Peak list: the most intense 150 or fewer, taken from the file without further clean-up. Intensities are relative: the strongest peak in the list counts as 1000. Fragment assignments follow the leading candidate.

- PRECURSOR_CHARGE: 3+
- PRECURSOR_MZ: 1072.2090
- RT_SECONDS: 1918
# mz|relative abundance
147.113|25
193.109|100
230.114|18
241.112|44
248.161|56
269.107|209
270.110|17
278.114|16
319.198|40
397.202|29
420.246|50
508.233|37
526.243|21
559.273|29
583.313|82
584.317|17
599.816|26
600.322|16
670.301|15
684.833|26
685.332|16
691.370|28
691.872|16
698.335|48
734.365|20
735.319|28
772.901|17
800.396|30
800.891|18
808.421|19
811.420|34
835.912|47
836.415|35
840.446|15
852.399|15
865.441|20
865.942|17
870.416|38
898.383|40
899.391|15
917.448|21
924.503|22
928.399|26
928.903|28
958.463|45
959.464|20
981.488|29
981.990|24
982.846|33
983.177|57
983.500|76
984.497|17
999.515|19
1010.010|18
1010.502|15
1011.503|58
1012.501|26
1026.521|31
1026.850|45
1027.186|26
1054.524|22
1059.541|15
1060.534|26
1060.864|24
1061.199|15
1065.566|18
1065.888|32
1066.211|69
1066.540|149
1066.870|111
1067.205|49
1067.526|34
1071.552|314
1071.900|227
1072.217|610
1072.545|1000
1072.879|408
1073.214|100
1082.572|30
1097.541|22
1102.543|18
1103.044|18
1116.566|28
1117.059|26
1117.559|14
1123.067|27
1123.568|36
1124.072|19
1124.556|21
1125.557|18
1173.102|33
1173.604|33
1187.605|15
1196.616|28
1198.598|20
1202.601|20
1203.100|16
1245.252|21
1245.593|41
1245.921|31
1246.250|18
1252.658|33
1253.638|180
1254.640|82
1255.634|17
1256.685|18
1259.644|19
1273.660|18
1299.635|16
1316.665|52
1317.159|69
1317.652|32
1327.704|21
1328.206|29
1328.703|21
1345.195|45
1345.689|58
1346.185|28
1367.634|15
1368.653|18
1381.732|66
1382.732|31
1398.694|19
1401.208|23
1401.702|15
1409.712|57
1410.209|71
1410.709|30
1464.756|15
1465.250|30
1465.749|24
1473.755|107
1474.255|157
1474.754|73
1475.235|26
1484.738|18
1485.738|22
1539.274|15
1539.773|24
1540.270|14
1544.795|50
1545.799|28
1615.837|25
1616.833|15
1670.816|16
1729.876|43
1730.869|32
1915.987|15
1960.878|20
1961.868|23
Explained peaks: 147.113 y1; 248.161 y2; 319.198 y3; 420.246 y4; 583.313 y5; 698.335 y6; 811.420 y7; 924.503 y8; 1082.572 y10; 1196.616 y11; 1253.638 y12; 1381.732 y13; 691.370 y13++; 1544.795 y14; 772.901 y14++; 1615.837 y15; 808.421 y15++; 1729.876 y16; 865.441 y16++; 1915.987 y18; 1059.541 y20++; 1116.566 y21++; 1173.102 y22++; 1345.195 y26++; 1409.712 y27++; 1473.755 y28++; 982.846 y28+++; 1539.274 y29++; 1026.521 y29+++; 269.107 b2; 397.202 b3; 526.243 b4; 670.301 b6; 870.416 b8; 1097.541 b10; 1198.598 b11; 1299.635 b12; 1485.738 b14; 800.396 b15++; 1670.816 b16; 835.912 b16++; 917.448 b17++; 981.488 b18++; 1010.010 b19++; 1102.543 b21++; 1202.601 b23++; 1316.665 b25++; 1464.756 y28-H2O++; 1465.250 y28-NH3++; 508.233 b4-H2O; 852.399 b8-H2O; 1368.653 b13-H2O; 684.833 b13-H2O++; 734.365 b14-H2O++; 1475.235 b28-H2O++; 241.112 a2; 1066.211 precursor-H2O+++; 1066.540 precursor-NH3+++; 270.110 b2 M+1; 584.317 y5 M+1; 685.332 b13-H2O++ M+1; 691.872 y13++ M+1; 800.891 b15++ M+1; 836.415 b16++ M+1; 865.942 y16++ M+1; 981.990 b18++ M+1; 983.177 y28+++ M+1; 1026.850 y29+++ M+1; 1027.186 y29+++ M+2; 1066.870 precursor-NH3+++ M+1; 1067.205 precursor-NH3+++ M+2; 1103.044 b21++ M+1; 1117.059 y21++ M+1; 1117.559 y21++ M+2; 1173.604 y22++ M+1; 1203.100 b23++ M+1; 1254.640 y12 M+1; 1255.634 y12 M+2; 1317.159 b25++ M+1; 1317.652 b25++ M+2; 1345.689 y26++ M+1; 1346.185 y26++ M+2; 1382.732 y13 M+1; 1410.209 y27++ M+1; 1410.709 y27++ M+2; 1465.749 y28-NH3++ M+1; 1474.255 y28++ M+1; 1474.754 y28++ M+2; 1539.773 y29++ M+1; 1540.270 y29++ M+2; 1545.799 y14 M+1; 1616.833 y15 M+1; 1730.869 y16 M+1
Possible identities:
#1 HMKEGSSIINTTSVNAYKGNASLLDYTATK	0.99
Molecular formula: C138H224N38O48S
Mass error: +2.4 ppm
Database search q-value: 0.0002
Observed mass: 3213.605 Da

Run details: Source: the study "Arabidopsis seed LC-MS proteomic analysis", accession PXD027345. Sample species: Arabidopsis thaliana. Experimental condition: strain: Columbia-0; material: germinating seeds; genotype: wild type; extract: total protein, chloroform/methanol precipitation, tryptic digest. The digest was prepared with trypsin. Data were collected with HCD fragmentation on Q Exactive HF.